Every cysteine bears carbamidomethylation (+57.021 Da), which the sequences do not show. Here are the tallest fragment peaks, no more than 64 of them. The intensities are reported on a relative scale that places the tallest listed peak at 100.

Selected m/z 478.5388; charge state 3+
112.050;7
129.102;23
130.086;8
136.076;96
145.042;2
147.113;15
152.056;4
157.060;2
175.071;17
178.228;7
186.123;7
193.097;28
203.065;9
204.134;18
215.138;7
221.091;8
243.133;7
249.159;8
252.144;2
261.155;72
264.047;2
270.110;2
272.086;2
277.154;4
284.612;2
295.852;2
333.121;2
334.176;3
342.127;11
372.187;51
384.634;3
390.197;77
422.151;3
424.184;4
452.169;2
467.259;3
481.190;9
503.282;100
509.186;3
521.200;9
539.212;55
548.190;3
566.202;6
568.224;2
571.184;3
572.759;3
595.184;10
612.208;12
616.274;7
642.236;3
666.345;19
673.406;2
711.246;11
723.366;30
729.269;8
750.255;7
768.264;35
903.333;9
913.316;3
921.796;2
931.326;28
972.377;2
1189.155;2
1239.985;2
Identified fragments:
- y1-H2O+, 129.102
- y1-NH3+, 130.086
- immonium Y, 136.076
- y1+, 147.113
- y2-H2O+, 186.123
- int(GY-CO), 193.097
- y2+, 204.134
- int(LE-CO), 215.138
- int(GY), 221.091
- int(LE), 243.133
- int(YL-CO), 249.159
- y5++, 252.144
- y3+, 261.155
- int(YL), 277.154
- b3+, 333.121
- int(GYL), 334.176
- y4-H2O+, 372.187
- y4+, 390.197
- y5+, 503.282
- y6+, 666.345
- y7+, 723.366
Best match: SNMFCAGYLEGGK
Certainty: 90%
Modified residues: only the fixed ones
Precursor error: -11.8 ppm
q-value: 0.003
Protein: Serine protease 1 (PRSS1, P00760)
Taxon: Bos taurus
Observed mass: 1432.595 Da
Cleavage: one end was not made by the enzyme
Residues the ladder does not order: S1-M3, F4-A6

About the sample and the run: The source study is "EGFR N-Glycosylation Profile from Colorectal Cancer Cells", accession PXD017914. Sampled organism(s): Homo sapiens. Conditions of this sample: material: EGFR immunoprecipitate from colorectal cancer cells (in-gel digest); extract: EGFR immunoprecipitation, ~170 kDa gel band. Protease: trypsin. Measured on Orbitrap Fusion (HCD).